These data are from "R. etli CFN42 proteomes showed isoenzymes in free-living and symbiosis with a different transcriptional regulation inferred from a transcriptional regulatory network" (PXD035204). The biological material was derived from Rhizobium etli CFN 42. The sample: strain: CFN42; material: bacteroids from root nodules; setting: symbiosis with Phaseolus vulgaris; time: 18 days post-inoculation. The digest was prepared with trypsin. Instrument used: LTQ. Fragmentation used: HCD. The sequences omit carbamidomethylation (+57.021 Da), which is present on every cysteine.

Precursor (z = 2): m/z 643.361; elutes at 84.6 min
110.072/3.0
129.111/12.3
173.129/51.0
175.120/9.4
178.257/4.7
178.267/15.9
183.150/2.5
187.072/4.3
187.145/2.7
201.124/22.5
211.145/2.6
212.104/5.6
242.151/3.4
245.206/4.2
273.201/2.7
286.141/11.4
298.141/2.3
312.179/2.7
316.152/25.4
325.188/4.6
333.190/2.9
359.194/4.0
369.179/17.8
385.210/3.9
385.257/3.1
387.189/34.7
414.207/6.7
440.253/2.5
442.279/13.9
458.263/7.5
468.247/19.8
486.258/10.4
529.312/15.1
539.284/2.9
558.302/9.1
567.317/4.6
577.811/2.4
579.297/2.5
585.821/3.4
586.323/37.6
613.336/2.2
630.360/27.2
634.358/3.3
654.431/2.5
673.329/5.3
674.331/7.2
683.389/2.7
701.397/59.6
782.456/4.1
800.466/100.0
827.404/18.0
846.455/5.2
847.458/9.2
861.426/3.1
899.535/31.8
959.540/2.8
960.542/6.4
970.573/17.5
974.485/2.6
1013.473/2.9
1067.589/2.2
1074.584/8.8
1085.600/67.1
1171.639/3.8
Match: TVDAVVATSGPIR
Match confidence: 99%
PTMs: none | Formula: C55H96N16O19 | Share of listed intensity explained: 74% | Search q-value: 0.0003 | Organism: Rhizobium etli | Observed mass: 1284.707 Da | Residues whose order the peaks leave open: T1-V2, P11-I12
Fragment ions:
| m/z | ion |
|---|---|
| 175.120 | y1 +R |
| 385.257 | y3 +PI |
| 442.279 | y4 +G |
| 529.312 | y5 +S |
| 630.360 | y6 +T |
| 701.397 | y7 +A |
| 800.466 | y8 +V |
| 899.535 | y9 +V |
| 970.573 | y10 +A |
| 1085.600 | y11 +D |
| 201.124 | b2 +TV |
| 316.152 | b3 +D |
| 387.189 | b4 +A |
| 486.258 | b5 +V |
| 613.336 | y6-NH3 |
| 683.389 | y7-H2O |
| 782.456 | y8-H2O |
| 1067.589 | y11-H2O |
| 298.141 | b3-H2O |
| 369.179 | b4-H2O |
| 468.247 | b5-H2O |
| 567.317 | b6-H2O |
| 173.129 | a2 |
| 359.194 | a4 |
| 458.263 | a5 |
| 634.358 | precursor-H2O 2+ |
| 183.150 | int(PI-CO) |
| 187.072 | int(DA) |
| 211.145 | int(PI) |
| 286.141 | int(VDA) |
| 385.210 | int(VDAV) |